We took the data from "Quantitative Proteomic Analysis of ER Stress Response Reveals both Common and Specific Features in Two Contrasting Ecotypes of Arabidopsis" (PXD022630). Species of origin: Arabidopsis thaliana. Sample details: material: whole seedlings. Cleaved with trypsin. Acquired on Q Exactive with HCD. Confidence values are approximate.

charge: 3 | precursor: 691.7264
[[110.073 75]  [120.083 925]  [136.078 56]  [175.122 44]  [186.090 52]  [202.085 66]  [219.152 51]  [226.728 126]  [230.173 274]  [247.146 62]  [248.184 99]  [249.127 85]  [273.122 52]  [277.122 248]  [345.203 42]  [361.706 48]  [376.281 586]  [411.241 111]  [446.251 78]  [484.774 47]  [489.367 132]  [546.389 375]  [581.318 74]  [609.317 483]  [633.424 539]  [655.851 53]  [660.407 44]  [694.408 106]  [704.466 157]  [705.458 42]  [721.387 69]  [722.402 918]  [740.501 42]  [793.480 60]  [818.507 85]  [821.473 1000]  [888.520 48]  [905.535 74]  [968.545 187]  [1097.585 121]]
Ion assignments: y1 +K(+229.16) 376.281; y2 +I 489.367; y3 +G 546.389; y4 +S 633.424; y5 +A 704.466; y6 +N 818.507; y7 +S 905.535; b1 +(+229.16)-D 345.203; b2 +T 446.251; b3 +Y 609.317; b4 +I 722.402; b5 +V 821.473; b6 +F 968.545; b7 +E 1097.585; y7-NH3 888.520; a3 581.318; a4 694.408; a5 793.480; int(NA) 186.090; int(SN) 202.085; int(VF-CO) 219.152; int(VF) 247.146; int(FE-CO) 249.127; int(ASN) 273.122; int(FE) 277.122; immonium F 120.083; immonium Y 136.078; whole tag 230.173; y5 isotope 705.458
Leading candidate: (+229.16)-DTYIVFEASNASGIK(+229.16)
Chance of being right: 99%
Modifications: a TMT 6/10/11-plex tag on the N-terminus and a TMT 6/10/11-plex tag on K15
Formula: C88[13C]8H151N19[15N]2O29
Cleavages seen: 14 of 14
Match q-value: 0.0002
Residues whose order the peaks leave open: none